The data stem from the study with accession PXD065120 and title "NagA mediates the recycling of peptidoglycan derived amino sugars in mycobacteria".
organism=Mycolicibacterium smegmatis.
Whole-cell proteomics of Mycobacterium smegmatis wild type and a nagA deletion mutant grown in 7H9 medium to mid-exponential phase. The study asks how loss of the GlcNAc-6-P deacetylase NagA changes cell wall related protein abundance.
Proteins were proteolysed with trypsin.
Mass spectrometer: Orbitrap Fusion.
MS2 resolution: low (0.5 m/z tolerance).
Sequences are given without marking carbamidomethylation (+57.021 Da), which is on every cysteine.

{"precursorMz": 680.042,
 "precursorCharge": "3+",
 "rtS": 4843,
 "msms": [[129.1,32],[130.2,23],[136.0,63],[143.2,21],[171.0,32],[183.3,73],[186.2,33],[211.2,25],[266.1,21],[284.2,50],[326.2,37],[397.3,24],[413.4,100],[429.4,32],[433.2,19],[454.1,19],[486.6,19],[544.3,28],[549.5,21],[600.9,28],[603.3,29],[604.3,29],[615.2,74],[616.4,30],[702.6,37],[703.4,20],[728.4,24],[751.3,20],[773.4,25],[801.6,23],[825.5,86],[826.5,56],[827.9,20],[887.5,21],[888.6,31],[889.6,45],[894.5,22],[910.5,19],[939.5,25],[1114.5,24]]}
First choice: VAEKWADSLGGVPLAFIHK
Conf.: 0.99
PTMs: none; Elemental formula: C96H148N24O25; Explained intensity: 44%; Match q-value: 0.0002; Source protein: Ribose-phosphate pyrophosphokinase (prs, I7FK71); Taxon: Mycolicibacterium smegmatis; Precursor neutral mass: 2037.104 Da; Order taken from the database: V1-A2, E3-S8, L9-G11, H18-K19
Matched peaks: y1-18 = 129.1 | a2 = 143.2 | b2 = 171.0 | y2-18 = 266.1 | y2 = 284.2 | y3 = 397.3 | y7(2+) = 413.4 | y4 = 544.3 | y5 = 615.2 | y6 = 728.4 | y7 = 825.5 | y7+i = 826.5 | b8 = 887.5 | b11 = 1114.5